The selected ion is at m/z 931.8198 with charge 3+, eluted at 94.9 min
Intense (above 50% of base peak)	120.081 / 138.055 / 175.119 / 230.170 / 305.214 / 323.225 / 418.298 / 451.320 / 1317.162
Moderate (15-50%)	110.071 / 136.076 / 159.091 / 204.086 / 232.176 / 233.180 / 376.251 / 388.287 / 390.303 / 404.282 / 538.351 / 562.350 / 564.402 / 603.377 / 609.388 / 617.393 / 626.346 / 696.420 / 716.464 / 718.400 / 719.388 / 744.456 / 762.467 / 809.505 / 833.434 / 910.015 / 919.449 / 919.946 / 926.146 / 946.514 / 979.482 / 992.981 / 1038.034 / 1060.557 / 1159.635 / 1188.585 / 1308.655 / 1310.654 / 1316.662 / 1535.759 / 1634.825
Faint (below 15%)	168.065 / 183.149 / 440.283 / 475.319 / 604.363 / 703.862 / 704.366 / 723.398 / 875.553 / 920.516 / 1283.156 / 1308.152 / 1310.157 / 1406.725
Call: (tmtpro)-LGEDNINVVEGNEQFISASK(tmtpro) plus a sodium ion in place of a proton (+21.982 Da), site not determined
Posterior probability: 90%
Protein: Serine protease 1 (PRSS1, P00760)
Residues: 73-92
Taxon: Bos taurus
Precursor neutral mass: 2792.438 Da
Peak annotations: 451.320 -> y1, 120.081 -> imm. F, 305.214 -> cleaved tag, 418.298 -> b1, 538.351 -> y2, 696.420 -> y4, 719.388 -> b4, 833.434 -> b5, 809.505 -> y5, 1038.034 -> y16^2, 926.146 -> parent-17^3, 390.303 -> a1, 1060.557 -> b7, 1188.585 -> y19^2, 609.388 -> y3, 946.514 -> b6, 1535.759 -> y11, 1159.635 -> b8, 1634.825 -> y12, 1406.725 -> y10, 704.366 -> y10^2 M+1, 604.363 -> b3, 475.319 -> b2, 703.862 -> y10^2

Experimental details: The material is from Homo sapiens. The digestion used trypsin. Setup: Orbitrap Exploris 480, HCD.